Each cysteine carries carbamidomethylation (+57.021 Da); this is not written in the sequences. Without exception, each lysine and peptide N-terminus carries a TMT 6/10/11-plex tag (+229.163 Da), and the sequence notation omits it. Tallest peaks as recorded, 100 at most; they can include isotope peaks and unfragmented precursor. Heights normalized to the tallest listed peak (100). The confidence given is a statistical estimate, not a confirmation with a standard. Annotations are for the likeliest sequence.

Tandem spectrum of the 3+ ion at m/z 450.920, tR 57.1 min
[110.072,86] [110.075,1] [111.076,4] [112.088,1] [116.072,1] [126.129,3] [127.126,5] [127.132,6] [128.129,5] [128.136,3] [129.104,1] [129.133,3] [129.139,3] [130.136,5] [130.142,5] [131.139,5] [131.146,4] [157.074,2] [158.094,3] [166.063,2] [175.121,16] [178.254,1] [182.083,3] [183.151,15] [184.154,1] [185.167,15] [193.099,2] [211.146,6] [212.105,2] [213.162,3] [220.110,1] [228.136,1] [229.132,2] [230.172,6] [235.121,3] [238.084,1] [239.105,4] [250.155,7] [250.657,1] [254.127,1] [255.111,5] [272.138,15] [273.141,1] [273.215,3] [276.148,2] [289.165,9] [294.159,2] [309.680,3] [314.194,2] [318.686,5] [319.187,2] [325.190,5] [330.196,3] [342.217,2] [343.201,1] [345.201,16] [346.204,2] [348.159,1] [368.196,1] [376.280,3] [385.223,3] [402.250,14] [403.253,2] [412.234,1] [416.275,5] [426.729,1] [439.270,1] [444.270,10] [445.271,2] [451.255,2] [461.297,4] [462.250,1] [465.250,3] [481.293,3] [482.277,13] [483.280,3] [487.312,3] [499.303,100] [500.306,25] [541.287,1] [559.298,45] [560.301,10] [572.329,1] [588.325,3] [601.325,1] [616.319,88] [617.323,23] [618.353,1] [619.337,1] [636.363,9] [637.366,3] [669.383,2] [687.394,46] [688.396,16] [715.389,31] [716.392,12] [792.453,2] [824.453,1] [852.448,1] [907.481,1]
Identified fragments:
  110.072 Imm-H
  111.076 Imm-H 13C
  112.088 Imm-R-NH3
  126.129 reporter ion
  127.126 reporter ion
  127.132 reporter ion
  128.129 reporter ion
  128.136 reporter ion
  129.133 reporter ion
  129.139 reporter ion
  130.136 reporter ion
  130.142 reporter ion
  131.139 reporter ion
  131.146 reporter ion
  158.094 y1-NH3
  175.121 y1
  183.151 int PI-CO
  184.154 int PI-CO 13C
  211.146 int PI
  228.136 int IN
  230.172 cleaved tag
  235.121 int HP
  250.155 y4^2
  250.657 y4^2 13C
  272.138 y2-NH3
  273.141 y2-NH3 13C
  289.165 y2
  294.159 int GVH
  318.686 y5^2
  319.187 y5^2 13C
  325.190 int PIN
  345.201 b1
  346.204 b1 13C
  385.223 y3-NH3
  402.250 y3
  403.253 y3 13C
  416.275 a2
  426.729 b6^2
  444.270 b2
  445.271 b2 13C
  462.250 int HPIN
  481.293 y4-H2O
  482.277 y4-NH3
  483.280 y4-NH3 13C
  499.303 y4
  500.306 y4 13C
  541.287 b3-H2O
  559.298 b3
  560.301 b3 13C
  588.325 a4
  616.319 b4
  617.323 b4 13C
  619.337 y5-NH3
  636.363 y5
  637.366 y5 13C
  687.394 a5
  688.396 a5 13C
  715.389 b5
  716.392 b5 13C
  792.453 y7
  824.453 a6
  852.448 b6
  907.481 y8
Sequence: DVDGVHPINR (99%)
Elemental formula: C55[13C]4H96N17[15N]O18; Monoisotopic mass: 1349.7255 Da; Backbone bonds with an ion: 9 of 9; Measured neutral mass: 1349.738 Da

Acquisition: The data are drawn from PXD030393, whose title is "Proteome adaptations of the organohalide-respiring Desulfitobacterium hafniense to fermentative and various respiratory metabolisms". Sampled organism(s): Desulfitobacterium hafniense DCB-2. The sample: strain: DCB-2; material: cells; extract: OFF-Gel peptide fraction; fraction: 04. Peptides were generated by digestion with trypsin. These are HCD spectra acquired on Orbitrap Fusion Lumos.